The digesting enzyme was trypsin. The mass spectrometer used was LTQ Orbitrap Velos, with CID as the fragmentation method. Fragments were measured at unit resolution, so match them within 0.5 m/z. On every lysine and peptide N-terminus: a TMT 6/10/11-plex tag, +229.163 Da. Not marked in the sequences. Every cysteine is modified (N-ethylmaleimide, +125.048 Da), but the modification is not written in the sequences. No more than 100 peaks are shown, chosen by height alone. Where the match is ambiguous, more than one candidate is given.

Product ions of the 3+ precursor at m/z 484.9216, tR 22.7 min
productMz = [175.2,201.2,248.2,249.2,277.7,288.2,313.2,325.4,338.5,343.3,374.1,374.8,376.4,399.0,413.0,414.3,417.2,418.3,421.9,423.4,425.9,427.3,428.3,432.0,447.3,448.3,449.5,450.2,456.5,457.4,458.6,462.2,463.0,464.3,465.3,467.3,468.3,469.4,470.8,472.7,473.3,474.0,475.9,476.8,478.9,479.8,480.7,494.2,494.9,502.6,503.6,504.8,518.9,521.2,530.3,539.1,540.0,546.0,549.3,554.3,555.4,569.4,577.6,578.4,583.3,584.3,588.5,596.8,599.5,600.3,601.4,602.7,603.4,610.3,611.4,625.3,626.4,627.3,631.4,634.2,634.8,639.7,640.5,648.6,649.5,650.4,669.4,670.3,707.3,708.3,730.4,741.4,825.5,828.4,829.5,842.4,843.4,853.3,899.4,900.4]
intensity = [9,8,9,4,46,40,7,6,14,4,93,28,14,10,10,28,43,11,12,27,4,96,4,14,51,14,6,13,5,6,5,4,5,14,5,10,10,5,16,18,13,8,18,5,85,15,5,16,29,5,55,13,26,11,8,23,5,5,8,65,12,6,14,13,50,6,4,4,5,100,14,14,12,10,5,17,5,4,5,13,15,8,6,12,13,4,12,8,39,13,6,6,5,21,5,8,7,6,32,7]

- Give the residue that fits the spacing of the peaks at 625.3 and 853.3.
  Taking the difference yields 228.0, in agreement with cysteine (C) with N-ethylmaleimide, residue mass 228.1.

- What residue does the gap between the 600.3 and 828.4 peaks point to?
  Gap: 228.1 | Match: cysteine (C) with N-ethylmaleimide | Residue mass: 228.1

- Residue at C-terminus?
  Arginine (R).

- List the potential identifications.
  LAADCAHELR
Estimated probability: 0.99

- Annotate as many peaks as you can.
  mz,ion
175.2,y1
277.7,y4^2
288.2,y2
313.2,y5^2
343.3,b1
414.3,b2
417.2,y3
418.3,y3 M+1
427.3,y6^2
450.2,b6^2
457.4,a3
467.3,b3-18
478.9,precursor-18^3
518.9,b7^2
554.3,y4
555.4,y4 M+1
583.3,b8^2
600.3,b4
601.4,b4 M+1
625.3,y5
626.4,y5 M+1
828.4,b5
829.5,b5 M+1
853.3,y6
899.4,b6
900.4,b6 M+1

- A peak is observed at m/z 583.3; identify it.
  The peak at m/z 583.3 belongs to b8^2, i.e. the first 8 residues (LAADCAHE), charge 2+.

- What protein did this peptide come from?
  Dehydrogenase/reductase SDR family member 1 (Dhrs1, Q99L04), residues 173 to 182.

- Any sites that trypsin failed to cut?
  None were missed.

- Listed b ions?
  b1, b2, b4, b5, b6, b7 and b8.